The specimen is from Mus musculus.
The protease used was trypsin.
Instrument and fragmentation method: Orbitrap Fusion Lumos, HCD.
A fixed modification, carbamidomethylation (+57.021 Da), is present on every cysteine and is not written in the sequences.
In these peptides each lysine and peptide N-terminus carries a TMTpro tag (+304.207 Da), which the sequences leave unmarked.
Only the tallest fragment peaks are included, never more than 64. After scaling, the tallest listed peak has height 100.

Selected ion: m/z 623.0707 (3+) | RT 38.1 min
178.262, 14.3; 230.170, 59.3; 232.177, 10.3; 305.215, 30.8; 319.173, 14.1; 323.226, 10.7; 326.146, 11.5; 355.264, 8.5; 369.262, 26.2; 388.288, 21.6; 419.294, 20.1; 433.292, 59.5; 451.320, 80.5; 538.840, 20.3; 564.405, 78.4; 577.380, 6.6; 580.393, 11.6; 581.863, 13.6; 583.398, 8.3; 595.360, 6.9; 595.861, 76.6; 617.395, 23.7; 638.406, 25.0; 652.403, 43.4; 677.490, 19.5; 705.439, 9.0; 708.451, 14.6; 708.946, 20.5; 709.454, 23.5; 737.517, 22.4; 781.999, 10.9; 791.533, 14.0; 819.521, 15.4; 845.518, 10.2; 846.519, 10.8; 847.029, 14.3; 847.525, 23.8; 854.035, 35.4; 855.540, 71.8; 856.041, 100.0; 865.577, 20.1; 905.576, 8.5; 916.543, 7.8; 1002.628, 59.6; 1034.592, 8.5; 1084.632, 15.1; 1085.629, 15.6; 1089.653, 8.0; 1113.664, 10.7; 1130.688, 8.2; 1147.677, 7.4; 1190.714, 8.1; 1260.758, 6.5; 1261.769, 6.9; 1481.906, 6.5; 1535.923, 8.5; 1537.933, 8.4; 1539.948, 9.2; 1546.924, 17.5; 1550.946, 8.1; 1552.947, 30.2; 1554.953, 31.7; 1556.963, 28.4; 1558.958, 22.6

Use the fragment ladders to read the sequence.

Precursor m/z 623.0707, charge 3+, neutral mass 1866.190 Da.

Reading from the C-terminal end, the y series starts at water plus a proton (19.018):
y1 451.320: +432.302 = K(+304.21)
y2 564.405: +113.085 = L/I
y3 677.490: +113.085 = L/I
y4 791.533: +114.043 = N
y5 905.576: +114.043 = N
y6 1002.628: +97.052 = P
y7 1130.688: +128.060 = Q
From the last y ion up to MH+: 736.51 = K(+304.21) with the terminal +304.21

b series (read from the N-terminus; start 1.007, a proton):
b1 737.517: +736.510 = K(+304.21) with the terminal +304.21
b2 865.577: +128.060 = Q
b 1190.714: +325.137 = unidentified residues
End of the b ladder to MH+ - H2O: 658.47 = unidentified residues

It matches KQPNNILK, which is 1866.187 Da by calculation. The mass differences alone cannot distinguish L from I.

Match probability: 0.99
Peak identities:
| m/z | ion |
|---|---|
| 305.215 | whole tag |
| 326.146 | internal PNN |
| 369.262 | b1 2+ |
| 433.292 | b2 2+ |
| 451.320 | y1 |
| 538.840 | b4 2+ |
| 564.405 | y2 |
| 595.861 | b5 2+ |
| 617.395 | precursor-NH3 3+ |
| 652.403 | b6 2+ |
| 677.490 | y3 |
| 708.946 | b7 2+ |
| 709.454 | b7 2+ isotope |
| 737.517 | b1 |
| 791.533 | y4 |
| 865.577 | b2 |
| 905.576 | y5 |
| 1002.628 | y6 |
| 1113.664 | y7-NH3 |
| 1130.688 | y7 |
| 1190.714 | b5 |